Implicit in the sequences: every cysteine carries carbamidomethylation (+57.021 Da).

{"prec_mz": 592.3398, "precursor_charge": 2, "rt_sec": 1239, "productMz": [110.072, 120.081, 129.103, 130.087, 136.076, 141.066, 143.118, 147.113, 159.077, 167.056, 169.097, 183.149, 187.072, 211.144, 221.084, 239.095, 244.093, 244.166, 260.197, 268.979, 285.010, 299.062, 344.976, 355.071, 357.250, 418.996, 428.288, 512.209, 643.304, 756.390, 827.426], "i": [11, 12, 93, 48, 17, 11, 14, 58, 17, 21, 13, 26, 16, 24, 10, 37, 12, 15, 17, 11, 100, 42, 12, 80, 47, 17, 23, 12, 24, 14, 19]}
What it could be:
#1 KGNDDLIAPLK: 0.99
Modifications: none; Calculated monoisotopic mass: 1182.6608 Da; Intensity explained: 42%; Cleavages seen: 5 of 10; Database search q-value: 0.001; Observed mass: 1182.665 Da
Ion assignments: y1-H2O 129.103; y1-NH3 130.087; y1 147.113; b2-NH3 169.097; y2 260.197; y3 357.250; y4 428.288; b5-H2O 512.209; b6 643.304; b7 756.390; b8 827.426

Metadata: The digestion used trypsin. Measured on Q Exactive.